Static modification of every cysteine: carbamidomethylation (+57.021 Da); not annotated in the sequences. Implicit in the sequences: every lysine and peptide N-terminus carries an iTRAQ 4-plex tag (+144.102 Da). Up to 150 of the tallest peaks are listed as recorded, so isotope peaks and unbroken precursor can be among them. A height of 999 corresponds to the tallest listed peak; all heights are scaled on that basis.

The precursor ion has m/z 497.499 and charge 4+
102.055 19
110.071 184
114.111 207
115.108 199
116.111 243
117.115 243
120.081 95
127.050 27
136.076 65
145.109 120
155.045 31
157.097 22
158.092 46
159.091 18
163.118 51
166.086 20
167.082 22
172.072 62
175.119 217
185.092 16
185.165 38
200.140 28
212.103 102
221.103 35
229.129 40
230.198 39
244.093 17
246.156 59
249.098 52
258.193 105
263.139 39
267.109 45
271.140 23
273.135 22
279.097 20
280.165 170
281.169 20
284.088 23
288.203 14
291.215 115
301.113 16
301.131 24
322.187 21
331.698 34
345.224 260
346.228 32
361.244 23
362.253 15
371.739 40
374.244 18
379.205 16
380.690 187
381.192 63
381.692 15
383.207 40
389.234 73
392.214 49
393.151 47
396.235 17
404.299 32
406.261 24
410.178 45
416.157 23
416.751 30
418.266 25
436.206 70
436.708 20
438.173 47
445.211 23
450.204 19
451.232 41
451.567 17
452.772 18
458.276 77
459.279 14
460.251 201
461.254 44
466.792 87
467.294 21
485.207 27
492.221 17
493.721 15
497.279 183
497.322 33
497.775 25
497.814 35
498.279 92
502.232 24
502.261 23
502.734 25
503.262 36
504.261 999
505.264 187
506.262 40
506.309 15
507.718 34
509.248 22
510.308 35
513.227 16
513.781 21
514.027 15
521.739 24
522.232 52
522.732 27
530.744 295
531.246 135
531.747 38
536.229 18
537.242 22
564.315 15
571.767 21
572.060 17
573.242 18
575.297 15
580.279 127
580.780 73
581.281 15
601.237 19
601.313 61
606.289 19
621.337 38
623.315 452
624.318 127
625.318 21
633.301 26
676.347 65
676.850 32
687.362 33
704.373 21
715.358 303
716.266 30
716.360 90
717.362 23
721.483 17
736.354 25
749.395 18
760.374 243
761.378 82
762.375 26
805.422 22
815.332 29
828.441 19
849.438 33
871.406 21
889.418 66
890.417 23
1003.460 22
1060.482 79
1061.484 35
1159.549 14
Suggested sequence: IMDPNIVGNEHYDVAR
Confidence: firm, 99%
Modified residues: only the fixed ones
Molecular formula: C83[13C]3H135N24[15N]O27S
Cleavages seen: 15 of 15
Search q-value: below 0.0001
Protein match: ATP synthase F(1) complex catalytic subunit beta, mitochondrial (Atp5f1b, P56480)
Residues: 407-422
Protein's organism: Mus musculus
Precursor neutral mass: 1985.967 Da
Peaks accounted for:
102.06: Imm-E
110.07: Imm-H
114.11: reporter ion
115.11: reporter ion
116.11: reporter ion
117.12: reporter ion
136.08: Imm-Y
145.11: tag ion
157.10: VG internal
158.09: y1-NH3
172.07: GN internal
175.12: y1
212.10: PN internal
229.13: y2-NH3
230.20: a1
244.09: NE internal
246.16: y2
249.10: EH-H2O internal
258.19: b1
267.11: EH internal
271.14: VGN internal
273.14: HY-CO internal
279.10: YD internal
301.11: GNE internal
301.13: HY internal
345.22: y3
346.23: y3 isotope
380.69: y6++
381.19: y6++ isotope
381.69: y6++ 2nd isotope
389.23: b2
416.16: HYD internal
436.21: y7-H2O++
436.71: y7-H2O++ isotope
438.17: GNEH internal
445.21: y7++
460.25: y4
461.25: y4 isotope
493.72: y8-NH3++
502.23: y8++
502.73: y8++ isotope
504.26: b3
505.26: b3 isotope
521.74: y9-H2O++
522.23: y9-NH3++
522.73: y9-NH3++ isotope
530.74: y9++
531.25: y9++ isotope
531.75: y9++ 2nd isotope
571.77: y10-NH3++
580.28: y10++
580.78: y10++ isotope
581.28: y10++ 2nd isotope
601.31: b4
606.29: y5-NH3
623.32: y5
624.32: y5 isotope
625.32: y5 2nd isotope
687.36: a5
715.36: b5
716.36: b5 isotope
717.36: b5 2nd isotope
760.37: y6
761.38: y6 isotope
762.38: y6 2nd isotope
828.44: b6
889.42: y7
890.42: y7 isotope
1003.46: y8
1060.48: y9
1061.48: y9 isotope
1159.55: y10

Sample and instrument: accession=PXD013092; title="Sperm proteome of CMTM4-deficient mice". Taxon: Mus musculus. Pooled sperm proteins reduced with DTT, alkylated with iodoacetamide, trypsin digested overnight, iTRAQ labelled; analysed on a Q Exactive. Experimental condition: material: sperm; itraq mix: Cmtm4 knockout and wild type. Protease used: trypsin. Instrument: Q Exactive.